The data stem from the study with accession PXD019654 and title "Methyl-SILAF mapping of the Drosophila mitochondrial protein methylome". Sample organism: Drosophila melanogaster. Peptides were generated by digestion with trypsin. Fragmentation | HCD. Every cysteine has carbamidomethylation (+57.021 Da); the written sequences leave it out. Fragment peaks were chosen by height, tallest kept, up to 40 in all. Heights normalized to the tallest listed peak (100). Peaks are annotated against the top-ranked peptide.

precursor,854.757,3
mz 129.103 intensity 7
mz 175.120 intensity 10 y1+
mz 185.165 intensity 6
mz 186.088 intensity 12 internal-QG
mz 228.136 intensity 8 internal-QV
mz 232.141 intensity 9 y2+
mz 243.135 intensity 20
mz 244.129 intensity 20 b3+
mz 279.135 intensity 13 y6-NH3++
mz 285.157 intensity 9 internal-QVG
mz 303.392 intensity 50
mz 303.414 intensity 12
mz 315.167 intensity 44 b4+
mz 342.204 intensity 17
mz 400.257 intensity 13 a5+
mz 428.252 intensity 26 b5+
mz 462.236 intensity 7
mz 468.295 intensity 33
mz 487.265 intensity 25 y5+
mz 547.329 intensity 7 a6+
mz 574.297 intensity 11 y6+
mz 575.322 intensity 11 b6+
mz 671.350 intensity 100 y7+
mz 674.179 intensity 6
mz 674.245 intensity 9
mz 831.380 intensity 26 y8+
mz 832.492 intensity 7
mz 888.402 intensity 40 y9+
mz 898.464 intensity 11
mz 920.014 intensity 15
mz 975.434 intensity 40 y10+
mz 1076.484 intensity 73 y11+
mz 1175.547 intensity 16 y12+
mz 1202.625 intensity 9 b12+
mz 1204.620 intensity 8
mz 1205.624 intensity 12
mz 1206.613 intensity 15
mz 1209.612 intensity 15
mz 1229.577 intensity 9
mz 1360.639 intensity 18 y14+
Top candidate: SGVAIFSQGQQVGQVTSGCPSPSAGR
Certainty: 99%
PTMs: only the fixed ones; Chemical formula: C106H172N34O38S; Monoisotopic mass: 2561.2292 Da; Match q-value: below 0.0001; Protein match: Aminomethyltransferase (Gcst, Q5BII9); Location: 337-362; Observed mass: 2561.249 Da; Order taken from the database: S1-V3, S7-V12, G13-Q14, P22-A24